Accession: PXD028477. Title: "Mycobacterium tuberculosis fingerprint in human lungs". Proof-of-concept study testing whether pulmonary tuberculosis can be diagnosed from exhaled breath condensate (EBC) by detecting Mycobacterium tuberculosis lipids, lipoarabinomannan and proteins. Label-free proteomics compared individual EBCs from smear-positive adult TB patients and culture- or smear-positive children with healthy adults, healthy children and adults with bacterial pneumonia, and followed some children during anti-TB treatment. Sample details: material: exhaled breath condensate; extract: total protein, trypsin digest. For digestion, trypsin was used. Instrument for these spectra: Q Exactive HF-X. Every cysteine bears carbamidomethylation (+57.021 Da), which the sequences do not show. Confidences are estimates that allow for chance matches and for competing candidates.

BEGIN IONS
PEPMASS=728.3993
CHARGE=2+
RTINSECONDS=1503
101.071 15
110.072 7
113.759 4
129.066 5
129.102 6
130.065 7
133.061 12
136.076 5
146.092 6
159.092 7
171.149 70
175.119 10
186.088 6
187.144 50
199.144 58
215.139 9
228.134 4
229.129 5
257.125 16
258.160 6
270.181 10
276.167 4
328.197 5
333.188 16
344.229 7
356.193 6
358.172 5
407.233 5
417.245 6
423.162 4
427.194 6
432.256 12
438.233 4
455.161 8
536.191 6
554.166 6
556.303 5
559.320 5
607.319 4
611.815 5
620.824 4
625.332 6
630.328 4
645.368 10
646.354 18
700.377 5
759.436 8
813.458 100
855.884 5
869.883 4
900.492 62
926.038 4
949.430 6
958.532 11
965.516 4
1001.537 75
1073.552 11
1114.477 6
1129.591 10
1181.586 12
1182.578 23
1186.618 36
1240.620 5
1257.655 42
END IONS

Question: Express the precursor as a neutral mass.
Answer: 1454.784 Da; that is (m/z − 1.00728) times 2.

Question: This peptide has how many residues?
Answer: Residue count: 15.

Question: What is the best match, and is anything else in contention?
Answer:
1) VVAGQTSPANVVGTR [confident]

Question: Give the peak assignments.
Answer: Q immonium at 101.071, internal AG at 129.066, a2 at 171.149, y1 at 175.119, internal GQ at 186.088, b2 at 199.144, internal VAG at 228.134, internal AGQ at 257.125, b3 at 270.181, y2 at 276.167, y3 at 333.188, internal VAGQ at 356.193, internal AGQT at 358.172, y8(2+) at 407.233, y4 at 432.256, b5-17 at 438.233, y13-17(2+) at 620.824, b7-18 at 625.332, y6 at 645.368, y8 at 813.458, y9 at 900.492, y10 at 1001.537, y11 at 1129.591, y12 at 1186.618, y13-17 at 1240.620, y13 at 1257.655